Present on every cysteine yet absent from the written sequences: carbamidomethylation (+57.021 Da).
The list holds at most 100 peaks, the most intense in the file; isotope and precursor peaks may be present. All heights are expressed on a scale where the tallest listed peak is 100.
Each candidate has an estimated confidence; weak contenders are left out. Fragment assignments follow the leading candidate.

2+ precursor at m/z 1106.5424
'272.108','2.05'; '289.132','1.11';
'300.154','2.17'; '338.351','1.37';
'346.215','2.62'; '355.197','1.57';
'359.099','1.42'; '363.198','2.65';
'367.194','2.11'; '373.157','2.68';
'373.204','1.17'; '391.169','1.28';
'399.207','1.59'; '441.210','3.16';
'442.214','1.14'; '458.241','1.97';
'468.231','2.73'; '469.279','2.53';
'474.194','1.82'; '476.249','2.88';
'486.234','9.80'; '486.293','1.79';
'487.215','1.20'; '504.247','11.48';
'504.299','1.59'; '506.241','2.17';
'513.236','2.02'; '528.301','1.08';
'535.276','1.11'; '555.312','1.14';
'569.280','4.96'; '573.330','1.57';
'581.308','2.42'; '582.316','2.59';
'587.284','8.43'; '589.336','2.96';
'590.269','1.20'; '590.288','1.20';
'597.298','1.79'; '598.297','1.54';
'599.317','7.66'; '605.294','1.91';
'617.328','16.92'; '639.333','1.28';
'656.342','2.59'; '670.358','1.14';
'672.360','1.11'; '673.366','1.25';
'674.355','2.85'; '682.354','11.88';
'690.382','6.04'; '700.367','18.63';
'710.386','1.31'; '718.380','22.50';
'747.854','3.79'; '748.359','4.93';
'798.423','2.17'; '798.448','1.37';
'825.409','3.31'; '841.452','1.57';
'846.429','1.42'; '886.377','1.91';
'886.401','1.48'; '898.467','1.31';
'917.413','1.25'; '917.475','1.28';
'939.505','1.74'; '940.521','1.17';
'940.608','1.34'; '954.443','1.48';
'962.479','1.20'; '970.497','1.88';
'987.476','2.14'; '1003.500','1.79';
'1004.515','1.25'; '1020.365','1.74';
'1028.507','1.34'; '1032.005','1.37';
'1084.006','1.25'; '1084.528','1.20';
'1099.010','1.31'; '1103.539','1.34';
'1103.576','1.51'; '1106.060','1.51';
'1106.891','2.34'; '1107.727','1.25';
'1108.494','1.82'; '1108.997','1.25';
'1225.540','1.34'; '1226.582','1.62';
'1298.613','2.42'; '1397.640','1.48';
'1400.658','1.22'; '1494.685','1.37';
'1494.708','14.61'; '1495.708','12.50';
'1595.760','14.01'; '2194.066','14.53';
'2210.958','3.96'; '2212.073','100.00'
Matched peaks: 2212.073 is prec+, 718.380 is b7+, 700.367 is b7-H2O+, 617.328 is b6+, 1494.708 is y14+, 1595.760 is y15+, 1495.708 is y14+ isotope, 504.247 is b5+, 486.234 is b5-H2O+, 599.317 is b6-H2O+, 690.382 is a7+, 748.359 is y14++ isotope, 747.854 is y14++, 825.409 is y7+, 589.336 is a6+, 373.157 is b4-H2O+, 363.198 is y3+, 300.154 is internal-TPT, 272.108 is b3-H2O+, 597.298 is y5+, 1003.500 is y19-H2O++, 1397.640 is y13+, 1032.005 is y20-H2O++, 710.386 is y6+, 898.467 is b9-H2O+, 391.169 is b4+, 1084.528 is b11-H2O+
Proposed sequence: MGTTILTPTADGDLDIAYTSR
Confidence in the match: 0.90
Formula: C94H154N24O35S; Monoisotopic mass: 2211.0729 Da; Precursor mass error: -1.2 ppm; Matched intensity: 63%; Backbone bonds with an ion: 9 of 20; Neutral mass: 2211.070 Da

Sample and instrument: The proteins underwent trypsin digestion. For these measurements the instrument was timsTOF Pro.